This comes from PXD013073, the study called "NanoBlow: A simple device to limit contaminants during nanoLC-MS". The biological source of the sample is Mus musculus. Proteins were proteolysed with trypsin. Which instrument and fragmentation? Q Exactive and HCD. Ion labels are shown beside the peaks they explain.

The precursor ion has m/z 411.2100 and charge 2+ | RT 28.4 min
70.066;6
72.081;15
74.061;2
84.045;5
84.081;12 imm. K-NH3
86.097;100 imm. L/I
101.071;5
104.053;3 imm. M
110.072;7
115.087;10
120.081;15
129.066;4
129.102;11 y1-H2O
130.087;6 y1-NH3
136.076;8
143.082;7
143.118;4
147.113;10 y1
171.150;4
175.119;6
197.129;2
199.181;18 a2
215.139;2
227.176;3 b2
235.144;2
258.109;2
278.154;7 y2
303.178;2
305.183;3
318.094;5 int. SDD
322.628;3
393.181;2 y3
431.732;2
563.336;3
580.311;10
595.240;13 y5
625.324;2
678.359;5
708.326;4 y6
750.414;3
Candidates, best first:
- LLSDDMK (firm)
Mods: none | Chemical formula: C34H60N8O13S | Theoretical neutral mass: 820.4001 Da | Share of listed intensity explained: 58% | Cleavages seen: 5 of 6 | Protein: Long-chain-fatty-acid--CoA ligase 6 (Acsl6, Q91WC3) | Location: 350-356 | Order not shown by the fragments: S3-D4